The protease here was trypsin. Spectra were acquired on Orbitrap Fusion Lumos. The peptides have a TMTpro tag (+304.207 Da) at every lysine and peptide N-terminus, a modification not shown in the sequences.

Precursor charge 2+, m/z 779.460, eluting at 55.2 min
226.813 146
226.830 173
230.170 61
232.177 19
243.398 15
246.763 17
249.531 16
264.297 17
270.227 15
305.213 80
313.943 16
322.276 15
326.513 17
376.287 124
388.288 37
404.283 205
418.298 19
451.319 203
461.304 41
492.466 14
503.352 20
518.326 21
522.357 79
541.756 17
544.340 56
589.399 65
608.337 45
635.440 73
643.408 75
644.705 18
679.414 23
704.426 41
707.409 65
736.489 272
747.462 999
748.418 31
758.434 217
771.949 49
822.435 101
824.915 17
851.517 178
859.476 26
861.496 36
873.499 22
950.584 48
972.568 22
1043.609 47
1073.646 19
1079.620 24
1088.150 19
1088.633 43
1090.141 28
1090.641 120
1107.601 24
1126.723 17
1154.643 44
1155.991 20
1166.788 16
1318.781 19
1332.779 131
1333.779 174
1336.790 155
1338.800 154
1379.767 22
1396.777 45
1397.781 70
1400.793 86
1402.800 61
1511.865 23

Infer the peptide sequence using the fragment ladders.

The precursor appears at m/z 779.460 with charge 2+; its neutral mass is 1556.905 Da.

In the y series, reading runs from the C-terminus and begins at water plus a proton (19.018):
y1 451.319: +432.301 = K(+304.21)
y2 522.357: +71.038 = A
y3 635.440: +113.083 = L/I
y4 736.489: +101.049 = T
y5 851.517: +115.028 = possibly D
y6 950.584: +99.067 = V
y8 1154.643: +204.059 = possibly C + T, or G + M(+15.99)
Step from the last y ion to MH+: 403.27 = V with the terminal +304.21

b ions, from the N-terminus, starting at a proton (1.007):
b1 404.283: +403.276 = V with the terminal +304.21
b2 461.304: +57.021 = G
b3 608.337: +147.033 = M(+15.99)
b4 707.409: +99.072 = V
b5 822.435: +115.026 = possibly D
b? 1107.601: +285.166 = possibly V + W
The last b ion falls 432.30 short of MH+ minus water, which corresponds to K(+304.21)

Partial sequence: VGM(ox)V<gap 115.026>TLAK. Read L as L or I.

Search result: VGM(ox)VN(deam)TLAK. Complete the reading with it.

The gap of 115.026 is N(deam), calculated 115.027.
Whole peptide: calculated 1556.909 Da, measured 1556.905.

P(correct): 0.99
Fragment ions: y1 (451.319); y2 (522.357); y3 (635.440); y4 (736.489); y5 (851.517); y6 (950.584); y8 (1154.643); b1 (404.283); b2 (461.304); b3 (608.337); b4 (707.409); b5 (822.435); b8 (1107.601); y8-CH4SO (1090.641); b3-CH4SO (544.340); b4-CH4SO (643.408); b5-CH4SO (758.434); b7-CH4SO (972.568); b8-CH4SO (1043.609); a1 (376.287); a4 (679.414); precursor-CH4SO²⁺ (747.462); cleaved tag (305.213)